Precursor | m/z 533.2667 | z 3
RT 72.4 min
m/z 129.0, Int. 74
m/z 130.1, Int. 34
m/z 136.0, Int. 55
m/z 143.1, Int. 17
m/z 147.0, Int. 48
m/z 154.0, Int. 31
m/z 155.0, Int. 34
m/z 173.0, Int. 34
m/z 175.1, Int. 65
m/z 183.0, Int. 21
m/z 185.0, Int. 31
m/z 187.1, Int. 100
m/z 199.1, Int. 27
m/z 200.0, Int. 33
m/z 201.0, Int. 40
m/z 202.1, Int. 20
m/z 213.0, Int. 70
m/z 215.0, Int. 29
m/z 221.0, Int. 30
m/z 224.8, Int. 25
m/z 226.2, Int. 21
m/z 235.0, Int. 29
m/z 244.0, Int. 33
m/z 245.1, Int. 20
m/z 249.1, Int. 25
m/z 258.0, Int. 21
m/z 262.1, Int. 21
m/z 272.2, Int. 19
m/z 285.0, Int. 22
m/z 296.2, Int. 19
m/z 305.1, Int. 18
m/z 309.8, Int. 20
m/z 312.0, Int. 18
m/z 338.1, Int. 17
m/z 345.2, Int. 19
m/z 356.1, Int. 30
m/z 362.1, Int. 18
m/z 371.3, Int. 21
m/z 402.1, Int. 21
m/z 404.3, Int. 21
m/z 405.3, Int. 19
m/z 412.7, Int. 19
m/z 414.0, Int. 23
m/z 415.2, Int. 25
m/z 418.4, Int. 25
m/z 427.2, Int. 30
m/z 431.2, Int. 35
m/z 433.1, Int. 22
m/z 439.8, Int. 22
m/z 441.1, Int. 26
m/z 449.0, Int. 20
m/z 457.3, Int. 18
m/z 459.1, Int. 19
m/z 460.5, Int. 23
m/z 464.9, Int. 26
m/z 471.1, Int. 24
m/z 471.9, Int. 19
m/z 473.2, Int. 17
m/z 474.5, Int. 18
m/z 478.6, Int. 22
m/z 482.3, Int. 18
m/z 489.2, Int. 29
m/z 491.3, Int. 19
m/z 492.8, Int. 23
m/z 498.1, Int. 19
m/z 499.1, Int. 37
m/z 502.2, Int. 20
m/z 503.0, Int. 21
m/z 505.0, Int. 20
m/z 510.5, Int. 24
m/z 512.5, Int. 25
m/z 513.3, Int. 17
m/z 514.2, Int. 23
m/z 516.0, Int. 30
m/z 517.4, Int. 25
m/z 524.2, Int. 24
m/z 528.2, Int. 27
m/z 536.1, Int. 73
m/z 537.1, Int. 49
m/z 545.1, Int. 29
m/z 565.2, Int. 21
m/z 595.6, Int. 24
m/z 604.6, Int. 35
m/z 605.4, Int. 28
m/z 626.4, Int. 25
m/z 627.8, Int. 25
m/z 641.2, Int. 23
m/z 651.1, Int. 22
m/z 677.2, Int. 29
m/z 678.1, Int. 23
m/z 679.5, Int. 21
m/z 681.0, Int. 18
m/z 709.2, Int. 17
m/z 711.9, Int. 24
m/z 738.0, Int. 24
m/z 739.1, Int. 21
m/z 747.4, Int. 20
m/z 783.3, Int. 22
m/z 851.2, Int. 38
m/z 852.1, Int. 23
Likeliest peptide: GERGSPGGPGAAGFPGAR
Estimated probability: 98%
Bonds covered: 5 of 17 | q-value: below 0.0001 | Protein's organism: Homo sapiens | Observed mass: 1596.778 Da | Stretches of unproven order: G1-E2, R3-S5, P6-G7, G8-G10, A11-A17
Labelled peaks: y1 at 175.1 | b2 at 187.1 | b5++ at 244.0 | b10++ at 427.2 | b7 at 641.2

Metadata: The sample was obtained from Homo sapiens. Experimental condition: run type: fraction series; material: subcutaneous adipose tissue; fraction: gel slice 1. Proteolysis was carried out with trypsin. The spectra were recorded on Orbitrap Fusion Lumos. Fragment m/z values are accurate only to about 0.5.